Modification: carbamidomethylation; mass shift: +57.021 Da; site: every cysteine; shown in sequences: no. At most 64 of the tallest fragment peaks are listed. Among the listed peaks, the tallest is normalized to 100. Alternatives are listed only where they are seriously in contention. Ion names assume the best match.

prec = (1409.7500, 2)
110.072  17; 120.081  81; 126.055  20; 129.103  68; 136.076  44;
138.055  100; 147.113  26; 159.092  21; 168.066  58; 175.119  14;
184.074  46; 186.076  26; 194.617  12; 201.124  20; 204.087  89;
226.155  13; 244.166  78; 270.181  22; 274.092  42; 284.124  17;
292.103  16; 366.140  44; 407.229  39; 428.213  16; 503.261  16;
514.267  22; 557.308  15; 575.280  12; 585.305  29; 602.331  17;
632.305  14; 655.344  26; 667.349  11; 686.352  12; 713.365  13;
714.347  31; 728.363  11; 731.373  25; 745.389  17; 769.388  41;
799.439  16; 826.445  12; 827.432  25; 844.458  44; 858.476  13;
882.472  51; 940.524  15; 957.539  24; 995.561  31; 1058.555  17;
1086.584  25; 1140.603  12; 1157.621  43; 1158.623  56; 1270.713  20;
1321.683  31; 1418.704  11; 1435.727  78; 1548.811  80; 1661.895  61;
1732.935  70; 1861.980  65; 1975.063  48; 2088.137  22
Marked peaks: y1 = 147.113 | y2 = 244.166 | y3 = 407.229 | y5 = 655.344 | y6 = 769.388 | y7 = 882.472 | y8 = 995.561 | y9 = 1158.623 | y10 = 1321.683 | y11 = 1435.727 | y12 = 1548.811 | y13 = 1661.895 | y14 = 1732.935 | y15 = 1861.980 | y16 = 1975.063 | y17 = 2088.137 | b3 = 270.181 | b6 = 602.331 | b7 = 731.373 | b8 = 844.458 | b9 = 957.539 | b10 = 1086.584 | b11 = 1157.621 | b12 = 1270.713 | y2-H2O = 226.155 | y11-NH3 = 1418.704 | b5-NH3 = 514.267 | b6-NH3 = 585.305 | b7-H2O = 713.365 | b7-NH3 = 714.347 | b8-H2O = 826.445 | b8-NH3 = 827.432 | b11-NH3 = 1140.603 | a2 = 129.103 | NAEL internal = 428.213 | imm F = 120.081 | imm Y = 136.076
Match: VGLFNAELLEALLNYYILNTFYPK (prob. 0.99)
Intensity explained: 66%; Bonds covered: 18 of 23; Order not shown by the fragments: V1-L3, F4-A6, T20-F21

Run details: organism=Homo sapiens. The sample: material: blood plasma; clinical group: obesity; extract: undepleted plasma digest. Enzymatic digestion was performed using trypsin. The method of fragmentation was HCD.